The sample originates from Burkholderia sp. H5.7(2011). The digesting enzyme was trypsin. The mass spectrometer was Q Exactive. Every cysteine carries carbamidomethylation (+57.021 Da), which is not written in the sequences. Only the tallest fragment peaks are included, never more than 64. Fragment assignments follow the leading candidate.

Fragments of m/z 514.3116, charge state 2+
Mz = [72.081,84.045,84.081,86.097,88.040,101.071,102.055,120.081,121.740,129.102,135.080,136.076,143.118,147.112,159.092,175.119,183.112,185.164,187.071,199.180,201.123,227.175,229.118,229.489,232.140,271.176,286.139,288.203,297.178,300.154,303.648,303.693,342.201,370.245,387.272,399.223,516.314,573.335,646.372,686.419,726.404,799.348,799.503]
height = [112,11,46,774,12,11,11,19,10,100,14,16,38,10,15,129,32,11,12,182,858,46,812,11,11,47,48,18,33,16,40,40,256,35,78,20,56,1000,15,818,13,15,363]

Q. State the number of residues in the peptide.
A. Its length is 9 residues.

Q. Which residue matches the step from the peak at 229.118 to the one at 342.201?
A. A residue mass of 113.084, that of leucine or isoleucine (L/I), matches the observed gap of 113.083.

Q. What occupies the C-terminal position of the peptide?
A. R, arginine.

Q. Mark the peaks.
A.
  175.119 y1+
  288.203 y2+
  387.272 y3+
  516.314 y4+
  573.335 y5+
  686.419 y6+
  799.503 y7+
  229.118 b2+
  342.201 b3+
  271.176 y2-NH3+
  370.245 y3-NH3+
  88.040 a1+
  201.123 a2+
  187.071 internal-GE
  199.180 internal-LL-CO
  227.175 internal-LL
  286.139 internal-GEV
  300.154 internal-IGE
  399.223 internal-IGEV
  72.081 immonium V
  84.045 immonium E-H2O
  86.097 immonium L/I
  102.055 immonium E

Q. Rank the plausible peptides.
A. DLLIGEVIR
Certainty: almost certain, 99%

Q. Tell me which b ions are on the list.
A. b2 and b3.

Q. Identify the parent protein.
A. Uncharacterized protein (WT26_13315, A0A1B4PSI0, Burkholderia cepacia), residues 192 to 200 (shared; other genes: 3).

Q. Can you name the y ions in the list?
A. y1, y2, y3, y4, y5, y6 and y7.

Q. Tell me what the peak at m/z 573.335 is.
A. Ion: y5+. m/z: 573.335. Corresponds to the last 5 residues (GEVIR), charge 1+.